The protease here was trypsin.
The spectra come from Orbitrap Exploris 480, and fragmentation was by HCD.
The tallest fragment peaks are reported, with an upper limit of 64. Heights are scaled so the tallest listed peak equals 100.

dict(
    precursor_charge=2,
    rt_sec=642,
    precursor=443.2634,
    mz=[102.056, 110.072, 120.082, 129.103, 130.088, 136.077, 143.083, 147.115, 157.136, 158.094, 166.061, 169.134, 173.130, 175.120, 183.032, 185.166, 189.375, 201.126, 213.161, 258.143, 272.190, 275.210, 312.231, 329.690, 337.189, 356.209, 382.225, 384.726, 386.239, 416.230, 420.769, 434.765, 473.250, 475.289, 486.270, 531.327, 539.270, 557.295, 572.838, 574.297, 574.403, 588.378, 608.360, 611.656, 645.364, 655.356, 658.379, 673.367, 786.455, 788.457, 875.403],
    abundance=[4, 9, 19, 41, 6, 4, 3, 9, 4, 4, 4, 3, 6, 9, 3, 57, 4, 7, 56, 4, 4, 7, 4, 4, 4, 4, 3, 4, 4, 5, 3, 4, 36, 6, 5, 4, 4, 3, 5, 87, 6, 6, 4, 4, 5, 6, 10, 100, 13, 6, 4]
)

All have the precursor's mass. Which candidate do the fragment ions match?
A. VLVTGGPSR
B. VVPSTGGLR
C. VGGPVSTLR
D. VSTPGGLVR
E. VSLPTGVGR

Candidate A: VLVTGGPSR.

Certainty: 0.99
Fragment ions:
| m/z | ion |
|---|---|
| 673.37 | y7+ |
| 574.30 | y6+ |
| 185.17 | a2+ |
| 213.16 | b2+ |
| 473.25 | y5+ |
| 786.46 | y8+ |
| 175.12 | y1+ |
| 201.13 | internal VT |
| 655.36 | y7-H2O+ |
| 173.13 | internal VT-CO |
| 416.23 | y4+ |
| 312.23 | b3+ |
| 384.73 | y8-H2O++ |
| 337.19 | y7++ |
| 158.09 | y1-NH3+ |